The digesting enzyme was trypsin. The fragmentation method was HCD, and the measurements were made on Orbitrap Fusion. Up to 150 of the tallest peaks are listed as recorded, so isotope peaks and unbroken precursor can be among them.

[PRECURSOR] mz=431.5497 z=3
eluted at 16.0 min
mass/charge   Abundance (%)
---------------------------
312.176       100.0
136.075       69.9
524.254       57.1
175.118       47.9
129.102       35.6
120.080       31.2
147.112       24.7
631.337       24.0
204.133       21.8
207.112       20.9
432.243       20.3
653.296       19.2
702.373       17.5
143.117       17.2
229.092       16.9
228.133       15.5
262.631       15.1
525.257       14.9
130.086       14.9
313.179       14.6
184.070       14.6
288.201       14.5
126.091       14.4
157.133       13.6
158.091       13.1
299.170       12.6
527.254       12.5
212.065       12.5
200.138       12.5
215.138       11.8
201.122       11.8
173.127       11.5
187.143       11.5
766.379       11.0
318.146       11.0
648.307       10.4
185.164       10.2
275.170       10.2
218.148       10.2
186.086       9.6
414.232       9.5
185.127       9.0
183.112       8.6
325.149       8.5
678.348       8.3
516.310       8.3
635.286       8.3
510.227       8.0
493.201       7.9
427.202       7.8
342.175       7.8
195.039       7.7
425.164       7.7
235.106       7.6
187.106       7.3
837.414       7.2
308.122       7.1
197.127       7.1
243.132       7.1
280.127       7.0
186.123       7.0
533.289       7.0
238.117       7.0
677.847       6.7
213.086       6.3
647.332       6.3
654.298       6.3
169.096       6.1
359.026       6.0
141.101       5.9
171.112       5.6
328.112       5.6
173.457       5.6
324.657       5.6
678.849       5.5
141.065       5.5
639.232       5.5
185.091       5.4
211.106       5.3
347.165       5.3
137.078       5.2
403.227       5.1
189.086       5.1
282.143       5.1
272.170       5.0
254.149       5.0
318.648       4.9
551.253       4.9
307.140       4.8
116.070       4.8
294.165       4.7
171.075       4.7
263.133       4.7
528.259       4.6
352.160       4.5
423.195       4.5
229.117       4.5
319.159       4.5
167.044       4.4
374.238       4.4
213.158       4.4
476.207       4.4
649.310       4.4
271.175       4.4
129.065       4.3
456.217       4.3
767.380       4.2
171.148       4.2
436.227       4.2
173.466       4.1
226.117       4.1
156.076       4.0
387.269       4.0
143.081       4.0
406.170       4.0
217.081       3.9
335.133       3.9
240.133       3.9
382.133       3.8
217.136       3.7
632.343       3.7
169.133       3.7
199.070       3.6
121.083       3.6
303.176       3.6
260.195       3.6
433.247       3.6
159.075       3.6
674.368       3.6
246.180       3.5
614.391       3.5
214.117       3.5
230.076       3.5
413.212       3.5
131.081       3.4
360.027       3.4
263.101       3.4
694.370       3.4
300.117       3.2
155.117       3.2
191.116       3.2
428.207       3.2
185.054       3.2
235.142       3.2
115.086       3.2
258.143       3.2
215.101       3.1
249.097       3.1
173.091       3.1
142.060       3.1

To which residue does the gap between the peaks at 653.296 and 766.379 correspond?
Spacing 113.083 -> leucine or isoleucine (L/I), residue mass 113.084.

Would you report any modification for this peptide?
No, there is none to report.

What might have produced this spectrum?
NNLNALEPDHR
Match confidence: very high

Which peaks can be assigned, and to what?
{"158.091": "y1-NH3", "175.118": "y1", "212.065": "b2-NH3", "229.092": "b2", "262.631": "y4^2", "263.133": "y4^2 13C", "294.165": "y2-H2O", "299.170": "int(LNA)", "312.176": "y2", "313.179": "y2 13C", "318.146": "y5-H2O^2", "318.648": "y5-H2O^2 13C", "325.149": "b3-NH3", "342.175": "b3", "413.212": "int(NLNA)", "427.202": "y3", "428.207": "y3 13C", "456.217": "b4", "510.227": "b5-NH3", "524.254": "y4", "525.257": "y4 13C", "527.254": "b5", "528.259": "b5 13C", "551.253": "b10-NH3^2", "635.286": "y5-H2O", "653.296": "y5", "654.298": "y5 13C", "766.379": "y6", "767.380": "y6 13C", "837.414": "y7"}

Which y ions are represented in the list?
y1, y2, y3, y4, y5, y6 and y7.

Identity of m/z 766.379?
What appears at m/z 766.379 is y6, namely the last 6 residues (LEPDHR), charge 1+.